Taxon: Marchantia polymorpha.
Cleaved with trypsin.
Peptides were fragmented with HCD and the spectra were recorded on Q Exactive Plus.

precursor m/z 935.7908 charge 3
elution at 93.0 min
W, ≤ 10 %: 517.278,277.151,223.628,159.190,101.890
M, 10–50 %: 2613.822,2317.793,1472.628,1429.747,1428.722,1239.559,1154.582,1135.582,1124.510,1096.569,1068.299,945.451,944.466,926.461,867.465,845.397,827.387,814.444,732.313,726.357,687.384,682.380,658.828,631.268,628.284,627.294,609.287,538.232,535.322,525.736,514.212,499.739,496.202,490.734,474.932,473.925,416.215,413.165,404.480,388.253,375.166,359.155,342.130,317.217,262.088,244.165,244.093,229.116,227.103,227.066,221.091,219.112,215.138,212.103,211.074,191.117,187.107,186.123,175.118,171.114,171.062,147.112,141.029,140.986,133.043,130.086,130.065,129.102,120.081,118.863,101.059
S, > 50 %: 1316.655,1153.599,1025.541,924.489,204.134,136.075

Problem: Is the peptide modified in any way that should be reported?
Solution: Yes, list carbamidomethylation on C13.

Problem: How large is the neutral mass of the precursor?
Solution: 2804.351 Da, the result of (m/z minus 1.00728) times 3.

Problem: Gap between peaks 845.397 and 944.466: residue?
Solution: Observed difference: 99.069. Matching residue: valine (V). Residue mass: 99.068.

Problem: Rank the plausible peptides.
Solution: FAPEDATIVGNTC[Carbamidomethyl]LYGATGGQFFALGK
Confidence: very high, 99%
Next best: n/a

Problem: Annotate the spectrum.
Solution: 147.112: y1, 204.134: y2, 317.217: y3, 388.253: y4, 535.322: y5, 682.380: y6, 867.465: y8, 924.489: y9, 1025.541: y10, 1096.569: y11, 1153.599: y12, 1316.655: y13, 658.828: y13(2+), 1429.747: y14, 219.112: b2, 631.268: b6, 732.313: b7, 845.397: b8, 944.466: b9, 129.102: y1-18, 130.086: y1-17, 186.123: y2-18, 187.107: y2-17, 1135.582: y12-18, 827.387: b8-18, 926.461: b9-18, 191.117: a2, 171.114: internal LG, 215.138: internal TI, 221.091: internal YG, 227.103: internal PE, 277.151: internal LY, 342.130: internal PED, 375.166: internal TC[Carbamidomethyl]L, 413.165: internal APED, 514.212: internal PEDAT, 538.232: internal TC[Carbamidomethyl]LY, 627.294: internal PEDATI, 120.081: imm. F, 133.043: imm. C(cam), 136.075: imm. Y